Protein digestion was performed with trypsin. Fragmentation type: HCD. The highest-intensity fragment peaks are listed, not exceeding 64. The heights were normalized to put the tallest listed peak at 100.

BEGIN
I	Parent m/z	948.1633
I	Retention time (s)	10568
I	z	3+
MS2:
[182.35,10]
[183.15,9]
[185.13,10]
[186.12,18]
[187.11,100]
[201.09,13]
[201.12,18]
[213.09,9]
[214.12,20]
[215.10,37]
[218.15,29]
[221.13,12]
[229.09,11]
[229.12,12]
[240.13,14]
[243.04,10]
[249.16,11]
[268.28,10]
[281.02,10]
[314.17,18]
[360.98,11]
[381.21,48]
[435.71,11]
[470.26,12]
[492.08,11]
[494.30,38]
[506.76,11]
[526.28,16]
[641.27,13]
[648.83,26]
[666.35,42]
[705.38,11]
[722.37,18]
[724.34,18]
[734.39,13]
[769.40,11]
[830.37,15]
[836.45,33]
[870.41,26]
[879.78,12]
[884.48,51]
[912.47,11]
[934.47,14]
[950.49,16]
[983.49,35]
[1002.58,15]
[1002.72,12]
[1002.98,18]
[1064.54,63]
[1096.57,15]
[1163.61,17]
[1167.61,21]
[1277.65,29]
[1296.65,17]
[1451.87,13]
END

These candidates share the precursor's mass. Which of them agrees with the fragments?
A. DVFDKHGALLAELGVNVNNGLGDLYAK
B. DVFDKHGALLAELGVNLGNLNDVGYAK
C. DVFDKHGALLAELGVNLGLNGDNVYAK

DVFDKHGALLAELGVNVNNGLGDLYAK, listed as A. Matched b and y ions per candidate: 18 for A, 13 for B and 13 for C.

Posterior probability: 99%
Fragment annotation: internal AL = 185.13, internal VN-CO = 186.12, a2+ = 187.11, internal AE = 201.09, y2-NH3+ = 201.12, internal VN = 214.12, b2+ = 215.10, y2+ = 218.15, internal NN = 229.09, internal DL = 229.12, internal LAE = 314.17, y3+ = 381.21, b8++ = 435.71, y4+ = 494.30, b12++ = 648.83, y6+ = 666.35, b13++ = 705.38, b6-H2O+ = 724.34, y8+ = 836.45, b8+ = 870.41, y9+ = 950.49, b9+ = 983.49, y10+ = 1064.54, b10+ = 1096.57, y11+ = 1163.61, b11+ = 1167.61, y12+ = 1277.65, b12+ = 1296.65